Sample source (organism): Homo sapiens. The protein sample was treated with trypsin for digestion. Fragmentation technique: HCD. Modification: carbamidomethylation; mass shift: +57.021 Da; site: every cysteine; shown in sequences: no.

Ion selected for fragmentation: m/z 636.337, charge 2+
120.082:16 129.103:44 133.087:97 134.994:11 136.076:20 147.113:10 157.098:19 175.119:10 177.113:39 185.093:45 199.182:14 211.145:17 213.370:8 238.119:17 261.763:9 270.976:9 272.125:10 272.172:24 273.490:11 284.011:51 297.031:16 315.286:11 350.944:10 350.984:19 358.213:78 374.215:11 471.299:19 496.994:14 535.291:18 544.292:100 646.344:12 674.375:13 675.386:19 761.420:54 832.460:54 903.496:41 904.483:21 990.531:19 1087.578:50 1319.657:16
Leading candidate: PSPSAASTTSIPR, almost certain, 99%
Bonds covered: 8 of 12
Protein: Vitrin (VIT, Q6UXI7)
Location: 203-215
Taxon: Homo sapiens
Fragment assignments: 157.098 (a2), 175.119 (y1), 185.093 (b2), 211.145 (int. IP), 272.125 (int. SPS), 272.172 (y2), 535.291 (y11-18^2), 544.292 (y11^2), 674.375 (y6), 761.420 (y7), 832.460 (y8), 903.496 (y9), 990.531 (y10), 1087.578 (y11)